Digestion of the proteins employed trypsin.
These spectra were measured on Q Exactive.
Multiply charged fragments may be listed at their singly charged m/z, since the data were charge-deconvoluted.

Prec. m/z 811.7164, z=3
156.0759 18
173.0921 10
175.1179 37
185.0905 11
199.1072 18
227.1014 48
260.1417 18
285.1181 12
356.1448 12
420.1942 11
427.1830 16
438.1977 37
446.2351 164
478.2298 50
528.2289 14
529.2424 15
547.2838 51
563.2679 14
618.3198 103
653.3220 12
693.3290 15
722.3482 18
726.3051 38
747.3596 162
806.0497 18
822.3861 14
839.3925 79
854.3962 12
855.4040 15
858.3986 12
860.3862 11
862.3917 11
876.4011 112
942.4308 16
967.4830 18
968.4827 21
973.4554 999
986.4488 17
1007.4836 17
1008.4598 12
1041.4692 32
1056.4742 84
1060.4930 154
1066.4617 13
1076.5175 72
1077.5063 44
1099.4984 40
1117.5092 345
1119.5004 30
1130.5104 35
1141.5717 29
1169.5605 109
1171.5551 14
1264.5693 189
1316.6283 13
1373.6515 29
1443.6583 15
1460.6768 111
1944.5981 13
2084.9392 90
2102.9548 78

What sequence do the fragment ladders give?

The precursor is at m/z 811.7164, its charge is 3+, and its neutral mass is 2432.127 Da.

y series (read from the C-terminus; start 19.018, water plus a proton):
y1 175.1179: +156.1001 = R
y(n) 446.2351: +271.1172 = a gap that fits D + R (order open)
y(n) 547.2838: +101.0487 = T
y(n) 618.3198: +71.0360 = A
y(n) 747.3596: +129.0398 = E
y(n) 876.4011: +129.0415 = E
y(n) 973.4554: +97.0543 = P
y(n) 1060.4930: +87.0376 = S
y(n) 1117.5092: +57.0162 = G
y(n) 1264.5693: +147.0601 = F
y(n) 2102.9548: +838.3855 = an unassigned stretch
Whole peptide (MH+) minus the last y ion: 330.18 = an unassigned stretch

b series, N-terminal end first, starting from the mass of a proton (1.007):
b(n) 855.4040: +854.3967 = an unassigned stretch
b(n) 942.4308: +87.0268 = S
b(n) 1056.4742: +114.0434 = N
b(n) 1169.5605: +113.0863 = L/I
b(n) 1316.6283: +147.0678 = F
b(n) 1373.6515: +57.0232 = G
b(n) 1460.6768: +87.0253 = S
b(n) 2084.9392: +624.2624 = an unassigned stretch
Final b -> MH+ less water: 330.18 = an unassigned stretch

Between the cleavages of b 855.4040 and y 2102.9548, by the precursor mass: 524.22 = an unassigned stretch
Between the cleavages of b 2084.9392 and y 446.2351, by the precursor mass: 97.03 = P
Between the cleavages of b 2084.9392 and y 175.1179, by the precursor mass: 174.08 = an unassigned stretch

Reading, N- to C-terminus: {330.18}{524.22}SNLFGSPEEATP{174.08}R (unresolved stretches are given as masses). I and L are not distinguished.

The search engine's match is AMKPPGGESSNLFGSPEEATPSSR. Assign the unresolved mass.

330.18 = AMK (calculated 330.173)
524.22 = PPGGES (calculated 524.223)
174.08 = SS (calculated 174.064)
Calculated mass 2432.128 Da; observed 2432.127 Da.

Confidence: 99%
What each peak is: 973.4554 -> y9, 1117.5092 -> y11, 1264.5693 -> y12, 446.2351 -> y4, 747.3596 -> y7, 1060.4930 -> y10, 876.4011 -> y8, 1460.6768 -> b15, 1169.5605 -> b12, 618.3198 -> y6, 2084.9392 -> b21, 1056.4742 -> b11, 2102.9548 -> y21, 547.2838 -> y5, 478.2298 -> y9-H2O^2, 227.1014 -> int. PE, 1099.4984 -> y11-H2O, 175.1179 -> y1, 438.1977 -> int. PPGGE, 1373.6515 -> b14, 260.1417 -> int. MK, 199.1072 -> int. TP, 427.1830 -> int. PEEA, 942.4308 -> b10, 1443.6583 -> b15-NH3, 855.4040 -> b9, 528.2289 -> int. PEEAT, 1316.6283 -> b13, 858.3986 -> y8-H2O, 356.1448 -> int. PEE, 185.0905 -> int. SP, 173.0921 -> int. AT